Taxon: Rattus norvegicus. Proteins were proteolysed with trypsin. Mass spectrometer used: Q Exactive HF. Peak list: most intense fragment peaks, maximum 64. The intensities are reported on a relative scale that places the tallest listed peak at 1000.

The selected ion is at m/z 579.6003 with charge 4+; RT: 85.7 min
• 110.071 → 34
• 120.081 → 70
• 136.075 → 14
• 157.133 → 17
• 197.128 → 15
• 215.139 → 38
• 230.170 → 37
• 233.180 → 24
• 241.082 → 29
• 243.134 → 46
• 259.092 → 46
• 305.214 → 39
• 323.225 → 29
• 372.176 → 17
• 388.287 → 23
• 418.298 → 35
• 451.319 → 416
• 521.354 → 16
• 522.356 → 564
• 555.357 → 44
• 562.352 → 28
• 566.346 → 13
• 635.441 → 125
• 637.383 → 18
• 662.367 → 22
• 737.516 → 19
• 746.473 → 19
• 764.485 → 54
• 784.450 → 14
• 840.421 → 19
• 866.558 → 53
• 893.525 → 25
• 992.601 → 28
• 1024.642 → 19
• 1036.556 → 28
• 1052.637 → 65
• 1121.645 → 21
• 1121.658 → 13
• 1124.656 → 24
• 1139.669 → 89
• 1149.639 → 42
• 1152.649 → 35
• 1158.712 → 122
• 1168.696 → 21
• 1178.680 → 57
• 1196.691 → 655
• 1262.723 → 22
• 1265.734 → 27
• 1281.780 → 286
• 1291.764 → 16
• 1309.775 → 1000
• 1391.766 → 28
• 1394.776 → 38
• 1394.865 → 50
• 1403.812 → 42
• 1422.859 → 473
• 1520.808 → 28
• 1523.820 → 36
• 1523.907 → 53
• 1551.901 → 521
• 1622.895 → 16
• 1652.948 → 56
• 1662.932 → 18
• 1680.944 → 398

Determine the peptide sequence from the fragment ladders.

Taking the precursor at m/z 579.6003 with its charge of 4+, we get a neutral mass of 2314.372 Da.

y ladder from the C-terminus, baseline water + proton = 19.018:
y1 451.319: +432.301 = K(+304.21)
y2 522.356: +71.037 = A
y3 635.441: +113.085 = L/I
y4 764.485: +129.044 = E
y5 893.525: +129.040 = E
What remains between the final y ion and the whole peptide (MH+)? 1421.85 = an unread stretch

In the b series, reading runs from the N-terminus and begins at a proton (1.007):
b1 737.516: +736.509 = K(+304.21) with the terminal +304.21
b2 866.558: +129.042 = E
b3 1052.637: +186.079 = W
b4 1139.669: +87.032 = S
b5 1196.691: +57.022 = G
b6 1309.775: +113.084 = L/I
b7 1422.859: +113.084 = L/I
b8 1551.901: +129.042 = E
b9 1680.944: +129.043 = E
End of the b ladder to MH+ - H2O: 616.42 = an unread stretch

[TMTpro]-K[TMTpro]EWSGLLEELAK[TMTpro], calculated mass 2314.372 Da, is the peptide that was matched. The ladders do not distinguish L from I.

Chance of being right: 0.99
Identified fragments: 451.32 is y1; 522.36 is y2; 635.44 is y3; 764.49 is y4; 893.53 is y5; 737.52 is b1; 866.56 is b2; 1052.64 is b3; 1139.67 is b4; 1196.69 is b5; 1309.78 is b6; 1422.86 is b7; 1551.90 is b8; 1680.94 is b9; 746.47 is y4-H2O; 1158.71 is y8-H2O; 1121.66 is b4-H2O; 1178.68 is b5-H2O; 1291.76 is b6-H2O; 1662.93 is b9-H2O; 1024.64 is a3; 1168.70 is a5; 1281.78 is a6; 1394.87 is a7; 1523.91 is a8; 1652.95 is a9; 215.14 is int. LE-CO; 241.08 is int. EE-H2O; 243.13 is int. LE; 259.09 is int. EE; 372.18 is int. LEE; 305.21 is whole tag